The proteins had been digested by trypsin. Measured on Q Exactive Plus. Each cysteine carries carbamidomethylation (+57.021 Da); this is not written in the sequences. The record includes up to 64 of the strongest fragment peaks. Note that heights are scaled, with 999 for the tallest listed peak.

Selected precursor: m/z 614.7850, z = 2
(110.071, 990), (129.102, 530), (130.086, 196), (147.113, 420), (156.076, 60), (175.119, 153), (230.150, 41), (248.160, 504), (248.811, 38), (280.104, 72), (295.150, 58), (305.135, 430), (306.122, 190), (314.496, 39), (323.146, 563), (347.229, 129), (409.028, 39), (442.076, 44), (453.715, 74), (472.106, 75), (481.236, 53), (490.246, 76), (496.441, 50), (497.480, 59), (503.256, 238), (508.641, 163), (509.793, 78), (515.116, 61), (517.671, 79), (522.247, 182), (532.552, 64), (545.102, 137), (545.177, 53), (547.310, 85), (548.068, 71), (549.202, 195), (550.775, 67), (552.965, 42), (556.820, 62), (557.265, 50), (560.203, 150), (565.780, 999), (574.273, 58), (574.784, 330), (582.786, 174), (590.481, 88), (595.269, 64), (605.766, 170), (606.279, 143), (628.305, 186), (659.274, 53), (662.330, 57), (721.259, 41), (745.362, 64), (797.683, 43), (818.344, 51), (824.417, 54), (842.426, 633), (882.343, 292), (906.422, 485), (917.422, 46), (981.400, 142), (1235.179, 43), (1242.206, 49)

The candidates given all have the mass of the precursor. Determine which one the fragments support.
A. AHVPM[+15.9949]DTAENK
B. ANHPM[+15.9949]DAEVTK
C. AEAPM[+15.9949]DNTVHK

B fits best. Matched b and y ions stand at 1 for A, 11 for B and 1 for C.

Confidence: high
Peak annotations: Imm-H = 110.071, y8-CH4SO = 842.426, b3 = 323.146, y1-H2O = 129.102, y2 = 248.160, y8 = 906.422, b3-H2O = 305.135, y1 = 147.113, b8 = 882.343, y1-NH3 = 130.086, b3-NH3 = 306.122, y9 2+ = 522.247, parent-CH4SO 2+ = 582.786, PM[+15.9949]DAE internal = 560.203, parent-NH3 2+ = 606.279, b9 = 981.400, y3 = 347.229, y5 = 547.310, y9-CH4SO 2+ = 490.246, y8 2+ = 453.715, a3 = 295.150, y6 = 662.330, PM[+15.9949]DAEV internal = 659.274, b8-CH4SO = 818.344, y2-H2O = 230.150